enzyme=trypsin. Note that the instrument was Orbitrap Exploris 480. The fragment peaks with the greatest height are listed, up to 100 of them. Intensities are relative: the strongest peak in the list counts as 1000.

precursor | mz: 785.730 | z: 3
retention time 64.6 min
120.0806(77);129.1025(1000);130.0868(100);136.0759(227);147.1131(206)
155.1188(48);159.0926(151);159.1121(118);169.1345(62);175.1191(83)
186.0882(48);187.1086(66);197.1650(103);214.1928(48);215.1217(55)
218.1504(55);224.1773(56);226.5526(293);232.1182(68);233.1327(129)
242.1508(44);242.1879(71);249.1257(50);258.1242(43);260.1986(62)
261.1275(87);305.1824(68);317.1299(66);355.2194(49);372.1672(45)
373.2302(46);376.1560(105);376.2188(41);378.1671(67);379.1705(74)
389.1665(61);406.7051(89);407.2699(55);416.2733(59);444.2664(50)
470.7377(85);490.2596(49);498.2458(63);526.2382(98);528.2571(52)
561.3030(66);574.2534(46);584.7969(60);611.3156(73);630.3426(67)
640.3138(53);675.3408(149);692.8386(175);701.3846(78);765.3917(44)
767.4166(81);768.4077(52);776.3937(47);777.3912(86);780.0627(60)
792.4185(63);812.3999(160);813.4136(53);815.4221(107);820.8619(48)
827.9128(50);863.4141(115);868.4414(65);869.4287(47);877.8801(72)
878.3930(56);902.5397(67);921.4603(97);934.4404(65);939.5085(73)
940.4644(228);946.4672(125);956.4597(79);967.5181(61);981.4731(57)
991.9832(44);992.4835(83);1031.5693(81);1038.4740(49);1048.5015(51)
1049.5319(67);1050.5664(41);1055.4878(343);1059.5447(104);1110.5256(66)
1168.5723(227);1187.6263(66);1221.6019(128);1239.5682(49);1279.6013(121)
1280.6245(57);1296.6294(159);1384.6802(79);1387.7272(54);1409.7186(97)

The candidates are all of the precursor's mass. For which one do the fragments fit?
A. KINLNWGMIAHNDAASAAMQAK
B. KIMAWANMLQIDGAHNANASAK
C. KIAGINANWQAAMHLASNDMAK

Which one? B, KIMAWANMLQIDGAHNANASAK.

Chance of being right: 99%
Peak labels: 129.1025: y1-H2O | 130.0868: y1-NH3 | 147.1131: y1 | 159.0926: immonium W | 186.0882: internal AN | 214.1928: a2 | 218.1504: y2 | 224.1773: b2-H2O | 242.1508: internal LQ | 242.1879: b2 | 258.1242: internal AW | 305.1824: y3 | 317.1299: internal ANM | 355.2194: b3-H2O | 372.1672: internal WAN | 373.2302: b3 | 376.2188: y4 | 389.1665: internal MAW | 406.7051: y8++ | 416.2733: a4 | 444.2664: b4 | 470.7377: y10++ | 490.2596: y5 | 528.2571: y11++ | 561.3030: y6 | 584.7969: y12++ | 630.3426: b5 | 640.3138: y13-NH3++ | 675.3408: y7 | 701.3846: b6 | 780.0627: precursor-NH3+++ | 812.3999: y8 | 815.4221: b7 | 827.9128: y16++ | 863.4141: y17++ | 940.4644: y10 | 946.4672: b8 | 956.4597: y18++ | 981.4731: b18-H2O++ | 991.9832: y19++ | 992.4835: y19++ 13C | 1038.4740: y11-NH3 | 1048.5015: y20-H2O++ | 1055.4878: y11 | 1059.5447: b9 | 1168.5723: y12 | 1187.6263: b10 | 1279.6013: y13-NH3 | 1296.6294: y13 | 1409.7186: y14